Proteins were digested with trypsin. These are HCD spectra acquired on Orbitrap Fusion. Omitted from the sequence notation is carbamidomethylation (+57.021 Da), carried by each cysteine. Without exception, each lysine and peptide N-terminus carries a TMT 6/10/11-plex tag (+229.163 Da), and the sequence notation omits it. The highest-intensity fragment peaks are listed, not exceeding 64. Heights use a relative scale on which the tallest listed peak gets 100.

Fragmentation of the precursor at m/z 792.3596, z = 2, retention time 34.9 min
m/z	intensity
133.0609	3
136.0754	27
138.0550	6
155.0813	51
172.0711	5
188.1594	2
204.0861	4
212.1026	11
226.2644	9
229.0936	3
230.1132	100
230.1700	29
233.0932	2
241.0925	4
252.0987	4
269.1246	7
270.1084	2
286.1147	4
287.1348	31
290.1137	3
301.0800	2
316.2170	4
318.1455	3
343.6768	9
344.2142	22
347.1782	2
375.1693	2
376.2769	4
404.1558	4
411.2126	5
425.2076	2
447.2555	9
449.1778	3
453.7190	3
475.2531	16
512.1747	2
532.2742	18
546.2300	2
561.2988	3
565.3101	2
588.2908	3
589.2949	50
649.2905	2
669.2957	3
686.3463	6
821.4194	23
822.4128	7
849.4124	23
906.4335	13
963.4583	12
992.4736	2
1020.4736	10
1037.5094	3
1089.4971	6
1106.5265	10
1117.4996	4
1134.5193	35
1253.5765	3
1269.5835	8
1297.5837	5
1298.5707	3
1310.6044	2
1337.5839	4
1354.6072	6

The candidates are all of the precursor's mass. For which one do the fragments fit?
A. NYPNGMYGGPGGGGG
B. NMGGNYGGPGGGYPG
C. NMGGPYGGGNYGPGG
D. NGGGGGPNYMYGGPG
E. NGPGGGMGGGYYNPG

C, peptide NMGGPYGGGNYGPGG. b and y ions matched: 3 for A, 5 for B, 15 for C, 6 for D and 4 for E.

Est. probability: 99%
Explained peaks:
mz,ion
133.0609,y2
230.1132,y3
287.1348,y4
344.2142,b1
475.2531,b2
532.2742,b3
589.2949,b4
686.3463,b5
849.4124,b6
906.4335,b7
963.4583,b8
1020.4736,b9
1134.5193,b10
1297.5837,b11
1354.6072,b12
212.1026,y3-H2O
269.1246,y4-H2O
1117.4996,b10-NH3
1337.5839,b12-NH3
316.2170,a1
447.2555,a2
561.2988,a4
821.4194,a6
1106.5265,a10
1269.5835,a11
155.0813,internal GP
172.0711,internal GN
229.0936,internal GGN
286.1147,internal GGGN
318.1455,internal GPY
546.2300,internal PYGGGN
136.0754,immonium Y
230.1700,whole tag